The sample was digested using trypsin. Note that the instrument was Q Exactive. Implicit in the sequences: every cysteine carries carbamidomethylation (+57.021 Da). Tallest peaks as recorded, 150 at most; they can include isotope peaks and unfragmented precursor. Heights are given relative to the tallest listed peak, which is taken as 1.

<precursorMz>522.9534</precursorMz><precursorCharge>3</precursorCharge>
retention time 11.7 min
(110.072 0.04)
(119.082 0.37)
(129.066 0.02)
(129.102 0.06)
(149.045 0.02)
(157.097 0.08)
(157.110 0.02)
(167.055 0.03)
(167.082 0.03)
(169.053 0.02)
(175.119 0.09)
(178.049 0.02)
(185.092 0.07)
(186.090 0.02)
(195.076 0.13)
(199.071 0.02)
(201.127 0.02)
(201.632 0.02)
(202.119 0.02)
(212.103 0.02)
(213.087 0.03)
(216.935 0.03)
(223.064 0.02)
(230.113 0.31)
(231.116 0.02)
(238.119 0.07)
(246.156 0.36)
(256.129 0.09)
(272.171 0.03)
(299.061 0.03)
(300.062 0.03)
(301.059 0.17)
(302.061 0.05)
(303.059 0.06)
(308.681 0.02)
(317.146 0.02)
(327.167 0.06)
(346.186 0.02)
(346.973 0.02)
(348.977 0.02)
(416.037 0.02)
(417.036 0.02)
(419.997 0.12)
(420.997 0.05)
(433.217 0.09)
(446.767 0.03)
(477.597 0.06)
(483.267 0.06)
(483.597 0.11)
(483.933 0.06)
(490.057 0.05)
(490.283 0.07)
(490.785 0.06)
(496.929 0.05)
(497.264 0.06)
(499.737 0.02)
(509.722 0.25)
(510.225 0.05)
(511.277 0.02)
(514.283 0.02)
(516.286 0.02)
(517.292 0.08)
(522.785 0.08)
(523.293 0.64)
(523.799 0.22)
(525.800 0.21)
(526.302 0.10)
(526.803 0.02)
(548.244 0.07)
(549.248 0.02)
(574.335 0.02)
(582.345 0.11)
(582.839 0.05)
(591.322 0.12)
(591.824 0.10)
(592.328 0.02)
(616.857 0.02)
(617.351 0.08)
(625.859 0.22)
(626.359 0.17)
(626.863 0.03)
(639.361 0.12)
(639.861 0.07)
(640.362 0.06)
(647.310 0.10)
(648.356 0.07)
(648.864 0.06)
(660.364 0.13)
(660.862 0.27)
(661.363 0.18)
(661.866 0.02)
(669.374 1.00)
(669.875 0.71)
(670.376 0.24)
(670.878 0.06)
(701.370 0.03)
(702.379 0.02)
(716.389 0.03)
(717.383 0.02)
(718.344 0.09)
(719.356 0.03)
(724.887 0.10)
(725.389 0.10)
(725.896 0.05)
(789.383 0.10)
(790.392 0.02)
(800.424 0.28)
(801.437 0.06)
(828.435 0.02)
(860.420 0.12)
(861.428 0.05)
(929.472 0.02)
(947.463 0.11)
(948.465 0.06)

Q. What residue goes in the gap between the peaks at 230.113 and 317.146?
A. The spacing comes out at 87.033. That corresponds to serine (S), residue mass 87.032.

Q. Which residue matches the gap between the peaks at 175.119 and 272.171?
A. Between the peaks lies a gap of 97.052, matching proline (P), for which the residue mass is 97.053.

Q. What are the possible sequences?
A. TQSSLASPRPGGRPR [99%]

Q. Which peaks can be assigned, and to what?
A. 157.10 is internal SP-CO | 157.11 is y1-H2O | 167.08 is internal SP-H2O | 175.12 is y1 | 185.09 is internal SP | 202.12 is a2 | 212.10 is b2-H2O | 213.09 is b2-NH3 | 230.11 is b2 | 231.12 is b2 isotope | 238.12 is internal ASP-H2O | 256.13 is internal ASP | 272.17 is y2 | 317.15 is b3 | 446.77 is y8(2+) | 490.28 is y9(2+) | 490.79 is y9(2+) isotope | 517.29 is y10-NH3(2+) | 525.80 is y10(2+) | 526.30 is y10(2+) isotope | 526.80 is y10(2+) 2nd isotope | 582.35 is y11(2+) | 616.86 is y12-H2O(2+) | 617.35 is y12-NH3(2+) | 625.86 is y12(2+) | 626.36 is y12(2+) isotope | 626.86 is y12(2+) 2nd isotope | 639.36 is y6 | 640.36 is y6 isotope | 648.36 is b13(2+) | 648.86 is b13(2+) isotope | 660.36 is y13-H2O(2+) | 660.86 is y13-NH3(2+) | 661.36 is y13-NH3(2+) isotope | 661.87 is y13-NH3(2+) 2nd isotope | 669.37 is y13(2+) | 669.88 is y13(2+) isotope | 670.38 is y13(2+) 2nd isotope | 670.88 is y13(2+) 3rd isotope | 724.89 is y14-NH3(2+) | 725.39 is y14-NH3(2+) isotope | 725.90 is y14-NH3(2+) 2nd isotope

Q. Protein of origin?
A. TetR-family transcriptional regulator (FRAAL1219, Q0RRD9), residues 2 to 16.